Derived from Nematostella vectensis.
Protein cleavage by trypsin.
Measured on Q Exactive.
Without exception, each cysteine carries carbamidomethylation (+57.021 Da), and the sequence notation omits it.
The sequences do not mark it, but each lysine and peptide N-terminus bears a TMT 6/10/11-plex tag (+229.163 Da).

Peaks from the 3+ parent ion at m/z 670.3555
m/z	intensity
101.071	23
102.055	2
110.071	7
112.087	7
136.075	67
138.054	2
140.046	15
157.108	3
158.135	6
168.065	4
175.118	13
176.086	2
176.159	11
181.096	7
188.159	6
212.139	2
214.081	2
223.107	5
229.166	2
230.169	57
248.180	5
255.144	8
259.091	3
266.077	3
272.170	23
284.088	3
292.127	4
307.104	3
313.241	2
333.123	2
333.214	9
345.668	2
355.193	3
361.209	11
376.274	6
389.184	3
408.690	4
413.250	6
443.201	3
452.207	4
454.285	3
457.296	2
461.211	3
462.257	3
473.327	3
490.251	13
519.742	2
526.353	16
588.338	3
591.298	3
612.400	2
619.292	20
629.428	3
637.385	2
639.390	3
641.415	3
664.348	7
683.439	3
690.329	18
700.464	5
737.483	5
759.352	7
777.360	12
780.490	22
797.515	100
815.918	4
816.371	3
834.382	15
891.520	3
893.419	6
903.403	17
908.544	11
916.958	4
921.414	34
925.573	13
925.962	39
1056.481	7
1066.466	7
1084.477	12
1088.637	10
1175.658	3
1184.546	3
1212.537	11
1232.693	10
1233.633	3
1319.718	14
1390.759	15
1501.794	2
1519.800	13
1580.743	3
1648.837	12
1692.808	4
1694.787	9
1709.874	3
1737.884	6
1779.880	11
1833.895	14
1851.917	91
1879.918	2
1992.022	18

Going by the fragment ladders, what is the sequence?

The precursor ion (m/z 670.3555, charge 3+) has a neutral mass of 2008.045 Da.

From the C-terminus, the y series, with water plus one proton (19.018) as its origin:
y1 175.118: +156.100 = R
y2 272.170: +97.052 = P
y3 629.428: +357.258 = K(+229.16)
y4 700.464: +71.036 = A
y5 797.515: +97.051 = P
y6 925.573: +128.058 = Q
y7 1088.637: +163.064 = Y
y8 1175.658: +87.021 = S
y9 1232.693: +57.035 = G
y10 1319.718: +87.025 = S
y11 1390.759: +71.041 = A
y12 1519.800: +129.041 = E
y13 1648.837: +129.037 = E
Interval from the last y ion to the full peptide (MH+): 360.21 = M with the terminal +229.16

b-ion series, N-terminus onward, starting at 1.007 (a proton):
b1 361.209: +360.202 = M with the terminal +229.16
b2 490.251: +129.042 = E
b3 619.292: +129.041 = E
b4 690.329: +71.037 = A
b5 777.360: +87.031 = S
b6 834.382: +57.022 = G
b7 921.414: +87.032 = S
b8 1084.477: +163.063 = Y
b9 1212.537: +128.060 = Q
b? 1737.884: +525.347 = an unassigned stretch
Going from the last b ion to the whole peptide (MH+ minus water): 253.16 = a gap, perhaps P + R

We match the spectrum to MEEASGSYQPAKPR, calculated mass 2008.045 Da.

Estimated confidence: 0.99
Marked peaks:
- 797.515: y5
- 136.075: immonium Y
- 230.169: cleaved tag
- 921.414: b7
- 101.071: immonium Q
- 272.170: y2
- 780.490: y5-NH3
- 619.292: b3
- 690.329: b4
- 903.403: b7-H2O
- 526.353: internal-PAK
- 834.382: b6
- 1390.759: y11
- 1319.718: y10
- 925.573: y6
- 490.251: b2
- 1519.800: y12
- 175.118: y1
- 777.360: b5
- 1648.837: y13
- 1084.477: b8
- 908.544: y6-NH3
- 1212.537: b9
- 361.209: b1
- 1088.637: y7
- 1232.693: y9
- 333.214: a1
- 255.144: y2-NH3
- 112.087: immonium R-NH3
- 1056.481: a8
- 759.352: b5-H2O
- 664.348: parent-H2O+++
- 1066.466: b8-H2O
- 1737.884: b12
- 893.419: a7
- 700.464: y4
- 292.127: internal-YQ
- 815.918: y13-H2O++
- 1709.874: a12
- 629.428: y3
- 1175.658: y8
- 462.257: a2
- 588.338: y8++
- 157.108: y1-H2O
- 816.371: b6-H2O
- 591.298: a3
- 683.439: y4-NH3
- 259.091: internal-EE
- 1184.546: a9
- 612.400: y3-NH3
- 1501.794: y12-H2O
- 102.055: immonium E